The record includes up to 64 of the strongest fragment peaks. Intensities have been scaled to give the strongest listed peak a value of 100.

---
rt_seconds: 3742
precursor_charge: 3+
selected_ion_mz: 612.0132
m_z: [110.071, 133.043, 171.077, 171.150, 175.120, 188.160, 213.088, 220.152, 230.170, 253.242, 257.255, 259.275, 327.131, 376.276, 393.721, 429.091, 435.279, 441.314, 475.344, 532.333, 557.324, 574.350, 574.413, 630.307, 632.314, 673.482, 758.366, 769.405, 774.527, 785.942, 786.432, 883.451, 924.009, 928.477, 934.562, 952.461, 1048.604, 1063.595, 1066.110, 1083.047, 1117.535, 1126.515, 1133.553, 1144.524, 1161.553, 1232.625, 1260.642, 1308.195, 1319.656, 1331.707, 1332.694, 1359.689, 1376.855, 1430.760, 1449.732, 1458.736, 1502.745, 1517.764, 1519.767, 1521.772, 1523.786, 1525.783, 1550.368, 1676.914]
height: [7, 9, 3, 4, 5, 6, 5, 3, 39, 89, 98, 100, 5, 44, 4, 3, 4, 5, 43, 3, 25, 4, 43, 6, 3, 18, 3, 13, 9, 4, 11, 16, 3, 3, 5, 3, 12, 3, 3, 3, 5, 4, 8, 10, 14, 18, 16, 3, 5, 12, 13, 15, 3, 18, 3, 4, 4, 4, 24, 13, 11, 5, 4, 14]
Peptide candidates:
1) (+229.16)-STRPDNC(+57.02)TVVVK(+229.16) | 99%
Modifications: a TMT 6/10/11-plex tag on the N-terminus, carbamidomethylation on C7 and a TMT 6/10/11-plex tag on K12
Elemental formula: C72[13C]8H138N20[15N]2O24S
Monoisotopic mass: 1833.0184 Da
Precursor error: -0.3 ppm
Matched intensity: 38%
Protein match: RRM domain-containing protein (MGAL_10B088761, A0A8B6H7K9)
Location: 498-509
Species: Mytilus galloprovincialis
Precursor neutral mass: 1833.018 Da
Assignments: 133.04 imm(C(cam)), 230.17 whole tag, 327.13 int. PDN, 376.28 y(1), 393.72 b(5)(2+), 475.34 y(2), 557.32 b(3)-NH3, 574.35 b(3), 574.41 y(3), 673.48 y(4), 769.41 b(5)-NH3, 774.53 y(5), 786.43 b(5), 883.45 b(6)-NH3, 934.56 y(6), 1048.60 y(7), 1133.55 a(8), 1144.52 b(8)-NH3, 1161.55 b(8), 1359.69 b(10)

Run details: organism=Mytilus galloprovincialis. Sample details: run type: fraction series; material: gills; mixed conditions: control, solvent control (acetone) and TDCPP 10 µg/L at 7 and 28 days; extract: high pH reversed-phase peptide fraction; fraction: fraction 5. The proteins underwent trypsin digestion. Mass spectrometer: LTQ Orbitrap Elite.